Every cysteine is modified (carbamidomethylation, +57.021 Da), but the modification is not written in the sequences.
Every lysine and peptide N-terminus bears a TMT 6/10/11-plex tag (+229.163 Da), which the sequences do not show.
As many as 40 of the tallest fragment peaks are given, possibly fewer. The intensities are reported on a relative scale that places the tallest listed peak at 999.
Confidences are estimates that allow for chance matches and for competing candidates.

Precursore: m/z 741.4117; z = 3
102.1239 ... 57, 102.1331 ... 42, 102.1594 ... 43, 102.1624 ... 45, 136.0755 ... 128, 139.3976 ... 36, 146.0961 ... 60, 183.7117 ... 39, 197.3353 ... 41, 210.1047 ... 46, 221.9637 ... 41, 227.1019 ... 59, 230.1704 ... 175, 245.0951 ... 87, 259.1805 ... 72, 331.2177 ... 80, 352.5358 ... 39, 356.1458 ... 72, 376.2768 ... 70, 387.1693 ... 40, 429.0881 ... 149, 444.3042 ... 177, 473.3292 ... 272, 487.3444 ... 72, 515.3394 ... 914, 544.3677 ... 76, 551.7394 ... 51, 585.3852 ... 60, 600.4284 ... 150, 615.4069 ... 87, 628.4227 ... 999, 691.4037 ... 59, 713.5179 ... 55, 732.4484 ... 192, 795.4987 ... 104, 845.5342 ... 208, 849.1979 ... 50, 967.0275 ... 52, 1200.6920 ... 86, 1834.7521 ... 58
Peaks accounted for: y1 +K = 376.2768 | y2 +P = 473.3292 | y3 +A = 544.3677 | y4 +A = 615.4069 | b3 +LEL = 585.3852 | b4 +F = 732.4484 | b5 +L = 845.5342 | b8 +PEE = 1200.6920 | y6-CH4SO = 795.4987 | a2 = 444.3042 | internal PEE = 356.1458 | internal PM[Oxidation]AA = 387.1693 | immonium Y = 136.0755 | intact tag = 230.1704
Interpretation: LELFLPEEYPM[Oxidation]AAPK - confident
Modifications: oxidation on M11; Molecular formula: C99[13C]8H166N18[15N]2O28S; Bonds covered: 8 of 14; Observed mass: 2221.213 Da

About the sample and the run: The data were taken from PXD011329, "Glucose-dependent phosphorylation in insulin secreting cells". The sample comes from Rattus norvegicus. Recorded for this sample: strain: INS-1E; material: cell lysate; medium: Krebs-Ringer bicarbonate HEPES buffer; multiplexed conditions: high glucose 16.7 mM and low glucose 2.5 mM at 5, 30 and 60 min. Digested with trypsin. Instrument of acquisition: LTQ Orbitrap Elite.